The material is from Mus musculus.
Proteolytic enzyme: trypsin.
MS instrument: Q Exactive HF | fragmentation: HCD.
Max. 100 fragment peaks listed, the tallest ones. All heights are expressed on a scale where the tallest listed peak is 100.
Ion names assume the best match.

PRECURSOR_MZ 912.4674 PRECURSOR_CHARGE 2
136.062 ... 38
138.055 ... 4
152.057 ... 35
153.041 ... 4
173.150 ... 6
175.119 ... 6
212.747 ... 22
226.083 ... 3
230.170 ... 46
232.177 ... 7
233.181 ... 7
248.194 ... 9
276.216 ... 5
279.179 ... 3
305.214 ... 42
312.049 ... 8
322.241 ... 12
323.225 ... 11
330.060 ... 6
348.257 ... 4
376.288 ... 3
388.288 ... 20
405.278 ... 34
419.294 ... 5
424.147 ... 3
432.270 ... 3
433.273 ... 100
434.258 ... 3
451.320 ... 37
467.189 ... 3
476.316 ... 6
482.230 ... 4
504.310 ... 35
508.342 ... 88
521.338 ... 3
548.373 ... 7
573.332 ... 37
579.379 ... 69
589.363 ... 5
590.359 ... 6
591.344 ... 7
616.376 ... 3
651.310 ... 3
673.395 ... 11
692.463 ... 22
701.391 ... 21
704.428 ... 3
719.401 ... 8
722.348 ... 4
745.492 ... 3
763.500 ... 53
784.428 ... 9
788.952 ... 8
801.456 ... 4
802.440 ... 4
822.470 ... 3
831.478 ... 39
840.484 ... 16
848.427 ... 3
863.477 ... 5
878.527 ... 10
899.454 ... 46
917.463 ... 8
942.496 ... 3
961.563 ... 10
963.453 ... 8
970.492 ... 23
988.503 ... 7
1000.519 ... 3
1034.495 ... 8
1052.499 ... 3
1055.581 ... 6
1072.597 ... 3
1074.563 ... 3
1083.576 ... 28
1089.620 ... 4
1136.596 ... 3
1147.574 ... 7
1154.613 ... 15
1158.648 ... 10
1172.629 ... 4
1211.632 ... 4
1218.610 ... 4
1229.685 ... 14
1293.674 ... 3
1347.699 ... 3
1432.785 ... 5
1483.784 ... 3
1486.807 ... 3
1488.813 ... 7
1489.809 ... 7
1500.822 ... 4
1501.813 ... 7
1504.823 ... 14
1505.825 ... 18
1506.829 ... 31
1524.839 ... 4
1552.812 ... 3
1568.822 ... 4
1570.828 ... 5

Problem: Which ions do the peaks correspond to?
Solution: 451.320: y1; 508.342: y2; 579.379: y3; 692.463: y4; 763.500: y5; 878.527: y6; 433.273: b1; 504.310: b2; 961.563: y7-64; 1089.620: y8-64; 1136.596: y8-17; 1293.674: y10-98; 573.332: b3-98; 701.391: b4-98; 848.427: b5-98; 963.453: b6-98; 1034.495: b7-98; 1147.574: b8-98; 1218.610: b9-98; 405.278: a1; 476.316: a2; 863.477: precursor-98^2; 305.214: whole tag

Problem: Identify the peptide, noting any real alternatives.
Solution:
- (tmtpro)-QAS(ph)QM(ox)DALAGK(tmtpro) | 99%

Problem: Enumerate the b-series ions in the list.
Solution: b1 and b2.

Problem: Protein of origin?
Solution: Atypical chemokine receptor 1 (Ackr1, Q9QUI6), residues 323 to 333.

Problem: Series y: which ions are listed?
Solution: y1, y2, y3, y4, y5 and y6.